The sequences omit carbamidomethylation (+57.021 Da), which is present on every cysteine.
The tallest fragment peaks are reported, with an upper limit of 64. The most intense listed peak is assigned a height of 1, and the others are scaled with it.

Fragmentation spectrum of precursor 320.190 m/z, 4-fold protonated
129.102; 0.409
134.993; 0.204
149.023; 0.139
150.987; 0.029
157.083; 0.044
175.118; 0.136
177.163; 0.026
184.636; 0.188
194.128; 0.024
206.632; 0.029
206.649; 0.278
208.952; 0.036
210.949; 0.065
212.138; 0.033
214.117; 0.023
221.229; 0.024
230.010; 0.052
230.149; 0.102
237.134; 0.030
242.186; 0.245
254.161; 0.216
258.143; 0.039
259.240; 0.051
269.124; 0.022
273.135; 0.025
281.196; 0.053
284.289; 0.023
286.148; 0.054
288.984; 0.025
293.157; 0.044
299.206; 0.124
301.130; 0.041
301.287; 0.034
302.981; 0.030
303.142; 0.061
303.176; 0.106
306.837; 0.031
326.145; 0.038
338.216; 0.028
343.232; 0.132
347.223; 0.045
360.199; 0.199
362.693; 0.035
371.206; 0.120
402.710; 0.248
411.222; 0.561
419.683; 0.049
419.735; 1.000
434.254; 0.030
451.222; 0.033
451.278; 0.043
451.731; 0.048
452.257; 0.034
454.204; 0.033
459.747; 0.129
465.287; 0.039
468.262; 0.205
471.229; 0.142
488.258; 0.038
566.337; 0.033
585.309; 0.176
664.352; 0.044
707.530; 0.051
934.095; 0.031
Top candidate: LKTPPRPQGQR [99%]
Calculated mass: 1276.7364 Da
Explained intensity: 57%
Cleavages seen: 9 of 10
Source protein: E3 ubiquitin-protein ligase RNF5 (RNF5, Q99942)
Location: 92-102
Species: Homo sapiens
Neutral mass: 1276.731 Da
Order taken from the database: L1-K2
Ion assignments:
y1: 175.118
internal KT-H2O: 212.138
internal KT: 230.149
b2: 242.186
internal PR: 254.161
y2-NH3: 286.148
y5²⁺: 293.157
y2: 303.176
b6-H2O²⁺: 338.216
b3: 343.232
b6²⁺: 347.223
y3: 360.199
y6-NH3²⁺: 362.693
y6²⁺: 371.206
y7-NH3²⁺: 411.222
y7²⁺: 419.735
internal TPPR: 452.257
y8-NH3²⁺: 459.747
y8²⁺: 468.262
y4-NH3: 471.229
y4: 488.258
y5: 585.309
internal PRPQGQ: 664.352

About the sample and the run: The biological source of the sample is Homo sapiens. Protein cleavage by trypsin. Fragmentation was carried out by HCD.